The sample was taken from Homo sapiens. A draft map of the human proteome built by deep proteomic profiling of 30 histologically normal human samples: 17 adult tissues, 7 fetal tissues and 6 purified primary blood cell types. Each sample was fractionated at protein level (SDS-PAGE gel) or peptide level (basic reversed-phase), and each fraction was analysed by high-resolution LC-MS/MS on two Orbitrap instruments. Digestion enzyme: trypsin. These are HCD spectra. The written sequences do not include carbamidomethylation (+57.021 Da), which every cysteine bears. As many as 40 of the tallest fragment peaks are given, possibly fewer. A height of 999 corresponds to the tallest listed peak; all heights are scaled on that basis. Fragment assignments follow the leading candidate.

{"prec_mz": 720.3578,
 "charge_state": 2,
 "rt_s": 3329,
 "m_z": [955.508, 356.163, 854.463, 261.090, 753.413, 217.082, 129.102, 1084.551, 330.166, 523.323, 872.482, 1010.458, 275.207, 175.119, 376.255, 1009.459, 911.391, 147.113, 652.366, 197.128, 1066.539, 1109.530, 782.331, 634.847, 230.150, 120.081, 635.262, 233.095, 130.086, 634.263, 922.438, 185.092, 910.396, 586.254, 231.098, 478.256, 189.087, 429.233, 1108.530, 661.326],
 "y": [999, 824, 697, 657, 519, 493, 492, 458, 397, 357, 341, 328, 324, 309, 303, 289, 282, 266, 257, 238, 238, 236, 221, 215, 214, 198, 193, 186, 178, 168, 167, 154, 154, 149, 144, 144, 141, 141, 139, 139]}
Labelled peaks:
y1 +K: 147.113
y2 +K: 275.207
y3 +T: 376.255
y4 +F: 523.323
y5 +E: 652.366
y6 +T: 753.413
y7 +T: 854.463
y8 +T: 955.508
y8++: 478.256
y9 +E: 1084.551
b3 +(pyro)-QLM: 356.163
b5 +ET: 586.254
y1-H2O: 129.102
y1-NH3: 130.086
y9-H2O: 1066.539
a2: 197.128
TK internal: 230.150
ET internal: 231.098
ME-CO internal: 233.095
ME internal: 261.090
Imm-F: 120.081
Call: (pyro)-QLMETTTEFTKK
Confidence: very high, 99%
PTMs: cyclisation to pyroglutamate on the N-terminus; Formula: C63H102N14O22S; Calculated mass: 1438.7014 Da; Mass error: -0.2 ppm; Share of listed intensity explained: 64%; Backbone bonds with an ion: 9 of 11; From protein: Coiled-coil domain-containing protein 90B, mitochondrial (CCDC90B, Q9GZT6); Protein positions: 187-198; Stretches of unproven order: Q1-M3